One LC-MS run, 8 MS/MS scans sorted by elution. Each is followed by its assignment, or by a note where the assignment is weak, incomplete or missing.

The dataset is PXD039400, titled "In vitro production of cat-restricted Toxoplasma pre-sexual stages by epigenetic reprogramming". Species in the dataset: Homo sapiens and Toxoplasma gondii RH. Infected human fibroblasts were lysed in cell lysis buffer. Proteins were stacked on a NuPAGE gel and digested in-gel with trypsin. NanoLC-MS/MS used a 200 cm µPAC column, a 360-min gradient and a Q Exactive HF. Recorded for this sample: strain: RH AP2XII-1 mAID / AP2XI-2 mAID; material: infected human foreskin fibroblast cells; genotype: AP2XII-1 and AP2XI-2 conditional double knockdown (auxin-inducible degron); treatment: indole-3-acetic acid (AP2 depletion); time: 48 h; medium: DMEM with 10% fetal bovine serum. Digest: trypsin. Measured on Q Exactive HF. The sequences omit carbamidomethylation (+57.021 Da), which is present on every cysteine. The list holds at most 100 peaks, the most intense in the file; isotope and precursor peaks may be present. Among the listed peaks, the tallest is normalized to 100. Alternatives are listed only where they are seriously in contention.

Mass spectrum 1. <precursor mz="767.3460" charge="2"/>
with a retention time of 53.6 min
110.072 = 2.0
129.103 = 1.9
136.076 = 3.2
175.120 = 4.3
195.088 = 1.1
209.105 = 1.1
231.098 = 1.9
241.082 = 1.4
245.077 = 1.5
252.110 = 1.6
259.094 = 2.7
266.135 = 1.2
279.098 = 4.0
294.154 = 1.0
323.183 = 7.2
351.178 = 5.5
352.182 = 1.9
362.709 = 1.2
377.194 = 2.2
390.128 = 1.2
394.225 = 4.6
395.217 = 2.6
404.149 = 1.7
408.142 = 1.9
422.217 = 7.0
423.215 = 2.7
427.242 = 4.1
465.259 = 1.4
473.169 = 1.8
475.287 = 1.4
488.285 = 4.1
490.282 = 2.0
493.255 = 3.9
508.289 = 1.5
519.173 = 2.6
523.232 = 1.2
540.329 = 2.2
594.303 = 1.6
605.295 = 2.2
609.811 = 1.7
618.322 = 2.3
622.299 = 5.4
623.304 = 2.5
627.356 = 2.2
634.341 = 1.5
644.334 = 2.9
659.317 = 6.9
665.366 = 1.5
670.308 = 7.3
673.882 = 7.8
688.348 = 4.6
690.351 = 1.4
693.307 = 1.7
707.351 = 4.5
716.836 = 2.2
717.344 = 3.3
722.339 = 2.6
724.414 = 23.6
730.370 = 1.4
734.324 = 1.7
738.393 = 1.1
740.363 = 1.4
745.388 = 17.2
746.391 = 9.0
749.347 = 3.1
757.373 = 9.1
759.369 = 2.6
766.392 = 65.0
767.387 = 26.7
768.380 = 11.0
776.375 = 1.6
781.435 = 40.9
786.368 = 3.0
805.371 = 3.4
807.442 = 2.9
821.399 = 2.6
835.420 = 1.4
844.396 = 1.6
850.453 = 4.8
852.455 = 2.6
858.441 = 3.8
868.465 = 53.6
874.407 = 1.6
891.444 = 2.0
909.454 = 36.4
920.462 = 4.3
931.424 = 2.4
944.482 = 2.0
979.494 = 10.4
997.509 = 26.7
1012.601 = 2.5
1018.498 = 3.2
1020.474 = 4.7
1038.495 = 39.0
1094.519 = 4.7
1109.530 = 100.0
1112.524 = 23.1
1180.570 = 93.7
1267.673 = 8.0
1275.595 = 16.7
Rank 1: EEYDESGPSIVH(+15.99)R
Assignment confidence: 75%
Alternatives: none found
Peaks accounted for:
- 175.120: y1
- 427.242: y3
- 540.329: y4
- 627.356: y5
- 724.414: y6
- 362.709: y6^2
- 781.435: y7
- 868.465: y8
- 997.509: y9
- 1112.524: y10
- 1275.595: y11
- 259.094: b2
- 850.453: y8-H2O
- 979.494: y9-H2O
- 1094.519: y10-H2O
- 241.082: b2-H2O
- 404.149: b3-H2O
- 519.173: b4-H2O
- 231.098: a2
- 390.128: internal-EYD-H2O
- 408.142: internal-EYD
- 110.072: immonium H
- 136.076: immonium Y

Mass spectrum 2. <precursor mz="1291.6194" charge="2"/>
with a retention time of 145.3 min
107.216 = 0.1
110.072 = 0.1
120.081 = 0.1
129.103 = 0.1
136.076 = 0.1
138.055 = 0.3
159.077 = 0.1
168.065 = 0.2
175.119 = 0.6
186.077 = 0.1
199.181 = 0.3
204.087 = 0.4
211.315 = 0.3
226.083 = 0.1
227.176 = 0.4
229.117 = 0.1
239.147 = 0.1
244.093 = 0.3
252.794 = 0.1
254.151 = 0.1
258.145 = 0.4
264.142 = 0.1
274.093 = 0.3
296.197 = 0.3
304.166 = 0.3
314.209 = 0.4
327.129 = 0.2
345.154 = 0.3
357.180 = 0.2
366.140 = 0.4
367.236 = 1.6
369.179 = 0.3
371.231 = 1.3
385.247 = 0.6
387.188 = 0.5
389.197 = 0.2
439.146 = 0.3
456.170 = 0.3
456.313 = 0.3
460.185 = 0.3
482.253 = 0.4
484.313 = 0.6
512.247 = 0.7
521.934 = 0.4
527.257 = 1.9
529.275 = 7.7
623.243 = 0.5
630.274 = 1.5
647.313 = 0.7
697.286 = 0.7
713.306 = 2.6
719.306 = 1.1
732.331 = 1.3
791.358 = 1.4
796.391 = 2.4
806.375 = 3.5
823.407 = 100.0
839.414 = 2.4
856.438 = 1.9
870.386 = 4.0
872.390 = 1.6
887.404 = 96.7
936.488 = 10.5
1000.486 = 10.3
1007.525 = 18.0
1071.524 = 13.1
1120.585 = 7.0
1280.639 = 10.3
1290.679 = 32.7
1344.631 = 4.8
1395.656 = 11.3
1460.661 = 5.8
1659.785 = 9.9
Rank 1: LISAVENETYDCIAIPGGM(+15.99)PGAER via the M+3 peak
Assignment confidence: 70%
Alternatives: LISAVENETYDCIAIP(+15.99)GGMPGAER via the M+3 peak 15%
Positional isomers that this scan does not fully resolve.
Peaks accounted for for the leading candidate:
- 175.119: y1
- 304.166: y2
- 529.275: y5
- 887.404: y9
- 1000.486: y10
- 1071.524: y11
- 1344.631: y13
- 227.176: b2
- 314.209: b3
- 385.247: b4
- 484.313: b5
- 856.438: b8
- 512.247: y5-NH3
- 823.407: y9-CH4SO
- 870.386: y9-NH3
- 936.488: y10-CH4SO
- 1007.525: y11-CH4SO
- 1280.639: y13-CH4SO
- 1659.785: y16-CH4SO
- 296.197: b3-H2O
- 367.236: b4-H2O
- 839.414: b8-NH3
- 199.181: a2
- 159.077: internal-SA
- 226.083: internal-EN-H2O
- 229.117: internal-VE
- 244.093: internal-EN
- 258.145: internal-SAV
- 371.231: internal-ISAV
- 387.188: internal-SAVE
- 460.185: internal-DCIA
- 136.076: immonium Y

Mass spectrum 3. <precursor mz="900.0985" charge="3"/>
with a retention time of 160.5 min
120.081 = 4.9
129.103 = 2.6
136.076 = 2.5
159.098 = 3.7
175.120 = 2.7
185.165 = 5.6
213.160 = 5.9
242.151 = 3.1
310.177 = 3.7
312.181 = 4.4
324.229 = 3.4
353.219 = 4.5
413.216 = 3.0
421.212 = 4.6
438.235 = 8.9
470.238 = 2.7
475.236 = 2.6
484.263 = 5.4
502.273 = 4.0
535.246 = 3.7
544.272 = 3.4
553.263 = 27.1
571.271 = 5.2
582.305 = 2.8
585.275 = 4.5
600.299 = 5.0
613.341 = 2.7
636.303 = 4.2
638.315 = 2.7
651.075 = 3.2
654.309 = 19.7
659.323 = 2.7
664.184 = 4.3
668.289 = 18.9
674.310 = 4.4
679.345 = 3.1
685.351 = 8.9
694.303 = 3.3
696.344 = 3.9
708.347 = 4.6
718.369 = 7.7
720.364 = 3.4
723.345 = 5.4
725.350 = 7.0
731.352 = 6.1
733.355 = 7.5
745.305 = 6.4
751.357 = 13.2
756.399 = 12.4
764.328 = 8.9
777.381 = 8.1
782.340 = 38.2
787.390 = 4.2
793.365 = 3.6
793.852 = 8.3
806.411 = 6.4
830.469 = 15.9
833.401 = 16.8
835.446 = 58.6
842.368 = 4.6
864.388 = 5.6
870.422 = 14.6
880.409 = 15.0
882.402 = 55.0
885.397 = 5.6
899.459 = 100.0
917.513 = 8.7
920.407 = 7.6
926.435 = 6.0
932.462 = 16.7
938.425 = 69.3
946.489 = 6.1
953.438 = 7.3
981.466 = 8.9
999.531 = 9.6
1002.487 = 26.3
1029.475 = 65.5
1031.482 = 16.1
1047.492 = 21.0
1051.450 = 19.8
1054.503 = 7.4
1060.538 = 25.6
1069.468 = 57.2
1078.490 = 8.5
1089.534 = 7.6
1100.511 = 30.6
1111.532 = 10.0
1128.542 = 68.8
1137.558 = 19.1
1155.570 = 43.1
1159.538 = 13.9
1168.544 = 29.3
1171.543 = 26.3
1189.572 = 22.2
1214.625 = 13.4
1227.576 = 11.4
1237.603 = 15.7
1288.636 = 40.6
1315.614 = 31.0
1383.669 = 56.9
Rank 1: VIMSAPPKDDTPMFVMGVNN(+0.98)DQYK
Assignment confidence: 98%
Alternatives: none found
Peaks accounted for:
- 310.177: y2
- 438.235: y3
- 553.263: y4
- 668.289: y5
- 782.340: y6
- 938.425: y8
- 1069.468: y9
- 1168.544: y10
- 1315.614: y11
- 213.160: b2
- 502.273: b5
- 1155.570: b11
- 1383.669: b13
- 129.103: y1-H2O
- 421.212: y3-NH3
- 535.246: y4-H2O
- 764.328: y6-H2O
- 864.388: y7-NH3
- 920.407: y8-H2O
- 1051.450: y9-H2O
- 413.216: b4-H2O
- 484.263: b5-H2O
- 1137.558: b11-H2O
- 806.411: b15-H2O^2
- 185.165: a2
- 475.236: internal-PMFV
- 654.309: internal-PPKDDT
- 120.081: immonium F
- 136.076: immonium Y

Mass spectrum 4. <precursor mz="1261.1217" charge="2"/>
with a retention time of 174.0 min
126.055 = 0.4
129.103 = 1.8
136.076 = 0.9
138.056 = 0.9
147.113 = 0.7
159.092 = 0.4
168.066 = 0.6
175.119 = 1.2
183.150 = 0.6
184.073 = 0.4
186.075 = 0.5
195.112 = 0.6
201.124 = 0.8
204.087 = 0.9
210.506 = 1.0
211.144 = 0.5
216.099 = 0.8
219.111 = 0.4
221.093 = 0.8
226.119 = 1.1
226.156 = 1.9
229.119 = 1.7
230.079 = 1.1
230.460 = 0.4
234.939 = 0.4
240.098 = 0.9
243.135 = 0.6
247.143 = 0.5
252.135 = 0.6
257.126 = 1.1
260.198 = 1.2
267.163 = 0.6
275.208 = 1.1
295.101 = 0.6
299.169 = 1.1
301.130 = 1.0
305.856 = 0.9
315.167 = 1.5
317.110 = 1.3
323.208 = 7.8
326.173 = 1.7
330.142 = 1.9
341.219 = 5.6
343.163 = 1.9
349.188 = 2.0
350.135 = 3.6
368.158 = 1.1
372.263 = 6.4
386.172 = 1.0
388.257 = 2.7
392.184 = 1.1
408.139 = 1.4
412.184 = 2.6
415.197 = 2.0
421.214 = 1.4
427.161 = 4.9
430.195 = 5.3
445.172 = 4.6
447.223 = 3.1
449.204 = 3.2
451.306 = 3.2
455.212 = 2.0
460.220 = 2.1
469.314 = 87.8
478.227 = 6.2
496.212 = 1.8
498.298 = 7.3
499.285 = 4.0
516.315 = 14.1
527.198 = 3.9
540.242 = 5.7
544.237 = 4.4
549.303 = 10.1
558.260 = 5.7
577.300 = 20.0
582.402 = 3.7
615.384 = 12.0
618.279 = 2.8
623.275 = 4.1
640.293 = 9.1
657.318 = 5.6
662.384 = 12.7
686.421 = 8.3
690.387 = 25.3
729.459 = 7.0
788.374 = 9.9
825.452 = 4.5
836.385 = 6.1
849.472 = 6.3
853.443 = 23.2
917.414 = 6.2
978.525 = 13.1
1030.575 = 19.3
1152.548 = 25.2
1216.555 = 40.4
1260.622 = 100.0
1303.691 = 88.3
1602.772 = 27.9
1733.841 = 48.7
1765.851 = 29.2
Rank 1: KGYEVIYM(+15.99)TDPIDEYAVQQLK via the M+2 peak
Assignment confidence: 99%
Alternatives: none found
Peaks accounted for:
- 147.113: y1
- 260.198: y2
- 388.257: y3
- 516.315: y4
- 615.384: y5
- 686.421: y6
- 849.472: y7
- 978.525: y8
- 1303.691: y11
- 349.188: b3
- 478.227: b4
- 577.300: b5
- 690.387: b6
- 853.443: b7
- 1216.555: b10
- 657.318: b11^2
- 917.414: b15^2
- 129.103: y1-H2O
- 499.285: y4-NH3
- 460.220: b4-H2O
- 549.303: a5
- 662.384: a6
- 825.452: a7
- 326.173: internal-DPI
- 350.135: internal-GYE
- 392.184: internal-YEV
- 408.139: internal-DEY
- 449.204: internal-GYEV
- 455.212: internal-PIDE
- 618.279: internal-PIDEY
- 136.076: immonium Y

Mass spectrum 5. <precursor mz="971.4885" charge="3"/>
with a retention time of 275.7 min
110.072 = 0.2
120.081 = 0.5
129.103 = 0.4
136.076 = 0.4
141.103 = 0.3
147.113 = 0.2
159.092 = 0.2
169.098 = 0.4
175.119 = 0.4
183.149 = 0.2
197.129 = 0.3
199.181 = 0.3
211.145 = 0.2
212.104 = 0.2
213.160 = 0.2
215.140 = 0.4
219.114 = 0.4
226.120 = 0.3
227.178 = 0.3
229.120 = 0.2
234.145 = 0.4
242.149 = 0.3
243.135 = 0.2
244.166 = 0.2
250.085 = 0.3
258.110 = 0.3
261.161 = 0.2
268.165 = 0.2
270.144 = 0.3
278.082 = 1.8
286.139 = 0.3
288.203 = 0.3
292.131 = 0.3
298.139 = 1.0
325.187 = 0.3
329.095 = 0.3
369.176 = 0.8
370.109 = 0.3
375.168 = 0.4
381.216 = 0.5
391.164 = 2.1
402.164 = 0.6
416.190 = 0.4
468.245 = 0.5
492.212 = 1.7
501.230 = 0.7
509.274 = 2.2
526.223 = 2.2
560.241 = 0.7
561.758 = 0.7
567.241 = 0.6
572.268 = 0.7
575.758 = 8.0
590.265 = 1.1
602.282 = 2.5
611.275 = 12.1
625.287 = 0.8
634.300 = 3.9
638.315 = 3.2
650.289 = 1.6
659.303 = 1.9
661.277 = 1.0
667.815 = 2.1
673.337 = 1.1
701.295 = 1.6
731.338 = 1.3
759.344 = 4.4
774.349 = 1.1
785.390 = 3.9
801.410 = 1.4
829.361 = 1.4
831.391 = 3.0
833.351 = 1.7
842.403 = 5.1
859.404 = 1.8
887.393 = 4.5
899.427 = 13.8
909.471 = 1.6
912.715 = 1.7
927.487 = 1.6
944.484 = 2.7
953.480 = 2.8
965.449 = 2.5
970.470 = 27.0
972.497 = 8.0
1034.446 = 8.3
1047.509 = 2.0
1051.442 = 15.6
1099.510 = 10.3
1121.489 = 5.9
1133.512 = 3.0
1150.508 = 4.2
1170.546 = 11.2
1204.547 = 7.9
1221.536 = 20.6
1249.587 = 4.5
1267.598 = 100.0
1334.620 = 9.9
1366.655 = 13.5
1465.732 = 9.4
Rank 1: NM(+31.99)ITGTSQADVALLVVPAEAGGFEGAFSK
Assignment confidence: 85%
Alternatives: none found
Peaks accounted for:
- 147.113: y1
- 234.145: y2
- 381.216: y3
- 509.274: y5
- 638.315: y6
- 785.390: y7
- 842.403: y8
- 899.427: y9
- 1099.510: y11
- 1170.546: y12
- 1267.598: y13
- 634.300: y13^2
- 1366.655: y14
- 1465.732: y15
- 278.082: b2
- 391.164: b3
- 492.212: b4
- 650.289: b6
- 1051.442: b10
- 1150.508: b11
- 1221.536: b12
- 1334.620: b13
- 129.103: y1-H2O
- 1249.587: y13-H2O
- 625.287: y13-H2O^2
- 250.085: a2
- 141.103: internal-PA-CO
- 169.098: internal-PA
- 197.129: internal-VP
- 199.181: internal-LL-CO
- 213.160: internal-LV
- 215.140: internal-IT
- 219.114: internal-AF
- 227.178: internal-LL
- 258.110: internal-EAG
- 268.165: internal-VPA
- 286.139: internal-ADV
- 298.139: internal-PAE
- 369.176: internal-PAEA
- 402.164: internal-SQAD
- 120.081: immonium F

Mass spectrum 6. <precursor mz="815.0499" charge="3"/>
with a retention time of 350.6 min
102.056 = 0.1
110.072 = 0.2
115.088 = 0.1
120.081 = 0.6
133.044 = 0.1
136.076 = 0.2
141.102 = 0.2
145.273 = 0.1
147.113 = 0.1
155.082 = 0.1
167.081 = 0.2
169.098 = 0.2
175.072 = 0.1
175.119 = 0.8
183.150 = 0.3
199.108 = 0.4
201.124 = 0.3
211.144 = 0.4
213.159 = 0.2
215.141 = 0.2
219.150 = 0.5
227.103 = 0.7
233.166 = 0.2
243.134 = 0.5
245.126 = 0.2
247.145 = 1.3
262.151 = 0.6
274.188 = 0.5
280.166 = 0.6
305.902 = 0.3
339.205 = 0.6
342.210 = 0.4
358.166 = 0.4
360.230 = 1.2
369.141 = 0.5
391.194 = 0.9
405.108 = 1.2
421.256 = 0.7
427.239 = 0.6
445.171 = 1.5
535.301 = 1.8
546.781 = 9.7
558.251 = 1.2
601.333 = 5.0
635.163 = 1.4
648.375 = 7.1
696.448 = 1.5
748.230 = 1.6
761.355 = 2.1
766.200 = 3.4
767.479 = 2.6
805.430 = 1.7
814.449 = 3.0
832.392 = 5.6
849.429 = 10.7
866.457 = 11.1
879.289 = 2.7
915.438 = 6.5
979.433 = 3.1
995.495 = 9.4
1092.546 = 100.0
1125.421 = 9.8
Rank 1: VFIMDDCEDLIPEW(+31.99)LNFVR
Assignment confidence: 40%
Alternatives: none found
Peaks accounted for:
- 175.119: y1
- 274.188: y2
- 421.256: y3
- 535.301: y4
- 648.375: y5
- 866.457: y6
- 995.495: y7
- 1092.546: y8
- 546.781: y8^2
- 247.145: b2
- 360.230: b3
- 1125.421: b9
- 849.429: y6-NH3
- 219.150: a2
- 183.150: internal-IP-CO
- 199.108: internal-PE-CO
- 211.144: internal-IP
- 227.103: internal-PE
- 405.108: internal-DCE
- 445.171: internal-PEW(+31.99)
- 102.056: immonium E
- 120.081: immonium F
- 133.044: immonium C(cam)

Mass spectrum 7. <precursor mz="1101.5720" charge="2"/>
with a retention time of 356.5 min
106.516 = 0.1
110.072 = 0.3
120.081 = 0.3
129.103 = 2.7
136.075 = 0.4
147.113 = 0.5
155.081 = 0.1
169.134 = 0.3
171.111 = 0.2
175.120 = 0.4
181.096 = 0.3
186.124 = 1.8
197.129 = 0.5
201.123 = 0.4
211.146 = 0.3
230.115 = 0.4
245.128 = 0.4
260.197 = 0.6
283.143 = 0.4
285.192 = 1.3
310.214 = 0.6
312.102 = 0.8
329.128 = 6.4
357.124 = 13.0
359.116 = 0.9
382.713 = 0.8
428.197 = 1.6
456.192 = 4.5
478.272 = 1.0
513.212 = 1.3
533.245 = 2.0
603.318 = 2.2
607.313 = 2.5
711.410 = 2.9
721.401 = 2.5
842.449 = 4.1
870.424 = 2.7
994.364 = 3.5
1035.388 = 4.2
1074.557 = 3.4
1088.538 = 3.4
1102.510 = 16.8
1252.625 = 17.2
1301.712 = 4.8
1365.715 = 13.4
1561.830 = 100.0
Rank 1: CN(-17.03)VVGKPVITATQMLESMIK
Assignment confidence: 40%
Alternatives: none found
Peaks accounted for:
- 147.113: y1
- 260.197: y2
- 478.272: y4
- 607.313: y5
- 1252.625: y11
- 1365.715: y12
- 1561.830: y14
- 357.124: b3
- 456.192: b4
- 513.212: b5
- 129.103: y1-H2O
- 603.318: b12-H2O^2
- 329.128: a3
- 428.197: a4
- 169.134: internal-PV-CO
- 186.124: internal-GK
- 197.129: internal-PV
- 230.115: internal-TQ
- 285.192: internal-VGK
- 310.214: internal-PVI

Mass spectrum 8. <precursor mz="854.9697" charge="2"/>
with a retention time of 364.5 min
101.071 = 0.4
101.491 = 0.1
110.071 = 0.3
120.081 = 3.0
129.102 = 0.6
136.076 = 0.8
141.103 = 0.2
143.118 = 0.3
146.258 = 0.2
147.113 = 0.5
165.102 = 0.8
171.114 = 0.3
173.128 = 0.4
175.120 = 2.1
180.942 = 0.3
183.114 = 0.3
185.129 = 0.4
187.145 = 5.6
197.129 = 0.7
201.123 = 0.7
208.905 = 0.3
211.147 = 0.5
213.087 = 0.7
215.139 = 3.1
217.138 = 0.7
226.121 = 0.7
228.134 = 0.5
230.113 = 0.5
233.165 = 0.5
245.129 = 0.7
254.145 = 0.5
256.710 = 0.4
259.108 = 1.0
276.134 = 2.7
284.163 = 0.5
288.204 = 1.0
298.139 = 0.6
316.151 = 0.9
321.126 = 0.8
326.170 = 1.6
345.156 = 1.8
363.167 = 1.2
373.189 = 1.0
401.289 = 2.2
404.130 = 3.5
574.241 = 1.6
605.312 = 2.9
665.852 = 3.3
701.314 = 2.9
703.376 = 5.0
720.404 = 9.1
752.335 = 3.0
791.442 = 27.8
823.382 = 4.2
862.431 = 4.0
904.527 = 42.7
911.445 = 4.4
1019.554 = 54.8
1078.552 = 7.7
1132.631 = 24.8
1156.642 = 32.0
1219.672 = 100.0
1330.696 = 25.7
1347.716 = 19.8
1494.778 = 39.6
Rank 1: TIFQSLDIAW(+3.99)ELLR
Assignment confidence: 90%
Alternatives: none found
Peaks accounted for:
- 175.120: y1
- 288.204: y2
- 401.289: y3
- 720.404: y5
- 791.442: y6
- 904.527: y7
- 1019.554: y8
- 1132.631: y9
- 1219.672: y10
- 1347.716: y11
- 215.139: b2
- 703.376: y5-NH3
- 1330.696: y11-NH3
- 665.852: y11-NH3^2
- 197.129: b2-H2O
- 187.145: a2
- 173.128: internal-SL-CO
- 183.114: internal-SL-H2O
- 185.129: internal-IA
- 201.123: internal-SL
- 276.134: internal-FQ
- 298.139: internal-SLD-H2O
- 316.151: internal-SLD
- 345.156: internal-FQS-H2O
- 363.167: internal-FQS
- 101.071: immonium Q
- 120.081: immonium F